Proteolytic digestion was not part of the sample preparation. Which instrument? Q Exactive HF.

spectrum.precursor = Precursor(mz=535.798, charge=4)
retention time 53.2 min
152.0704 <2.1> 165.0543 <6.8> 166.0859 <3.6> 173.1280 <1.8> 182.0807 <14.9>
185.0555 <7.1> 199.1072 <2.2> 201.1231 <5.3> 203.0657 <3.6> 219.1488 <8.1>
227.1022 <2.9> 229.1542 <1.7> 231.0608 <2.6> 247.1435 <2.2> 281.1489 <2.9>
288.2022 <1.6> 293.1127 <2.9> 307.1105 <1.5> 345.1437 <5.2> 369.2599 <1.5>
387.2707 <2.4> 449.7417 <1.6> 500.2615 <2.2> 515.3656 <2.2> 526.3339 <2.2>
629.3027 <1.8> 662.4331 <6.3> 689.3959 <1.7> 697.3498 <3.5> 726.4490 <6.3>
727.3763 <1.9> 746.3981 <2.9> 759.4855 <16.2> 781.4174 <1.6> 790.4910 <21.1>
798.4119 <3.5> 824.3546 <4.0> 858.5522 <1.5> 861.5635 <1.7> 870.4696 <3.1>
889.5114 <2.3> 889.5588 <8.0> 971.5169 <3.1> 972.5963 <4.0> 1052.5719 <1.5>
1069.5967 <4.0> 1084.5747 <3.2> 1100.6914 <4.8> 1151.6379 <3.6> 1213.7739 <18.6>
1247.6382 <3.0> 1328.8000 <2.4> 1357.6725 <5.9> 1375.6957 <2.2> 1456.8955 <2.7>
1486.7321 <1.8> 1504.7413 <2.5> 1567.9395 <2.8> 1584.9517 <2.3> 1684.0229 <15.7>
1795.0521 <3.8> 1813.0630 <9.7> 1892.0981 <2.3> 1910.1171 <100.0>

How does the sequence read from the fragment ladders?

The 4+ precursor ion, m/z 535.798, has neutral mass 2139.163 Da.

y ladder (C-terminus first), start = water + proton (19.018):
y(n) 387.2707: +368.2529 = residues left unassigned
y(n) 515.3656: +128.0949 = K
y(n) 662.4331: +147.0675 = F
y(n) 759.4855: +97.0524 = P
y(n) 858.5522: +99.0667 = V
y(n) 972.5963: +114.0441 = N
y(n) 1100.6914: +128.0951 = K
y(n) 1213.7739: +113.0825 = L/I
y(n) 1328.8000: +115.0261 = D
y(n) 1456.8955: +128.0955 = K
y(n) 1584.9517: +128.0562 = Q
y(n) 1684.0229: +99.0712 = V
y(n) 1813.0630: +129.0401 = E
y(n) 1910.1171: +97.0541 = P
The whole peptide (MH+) lies 230.05 above the last y ion, matching perhaps D + D

The steps fix [230.05]PEVQKDLKNVPFK[368.2529], where a mass stands for residues that they leave open. Mass does not tell L from I, so L stands for either.

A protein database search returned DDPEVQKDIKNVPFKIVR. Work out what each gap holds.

230.05 Da is DD, whose residues add up to 230.054.
368.2529 Da is IVR, whose residues add up to 368.254.
Total: 2139.169 Da calculated, 2139.163 Da from the precursor.

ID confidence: 99%
Fragment matches: 387.27 is y3, 515.37 is y4, 662.43 is y5, 759.49 is y6, 858.55 is y7, 972.60 is y8, 1100.69 is y9, 1213.77 is y10, 1328.80 is y11, 1456.90 is y12, 1584.95 is y13, 1684.02 is y14, 1813.06 is y15, 1910.12 is y16, 231.06 is b2, 369.26 is y3-H2O, 1567.94 is y13-NH3, 1795.05 is y15-H2O, 1892.10 is y16-H2O, 203.07 is a2, 199.11 is PE-CO internal, 227.10 is PE internal, 697.35 is PEVQKD internal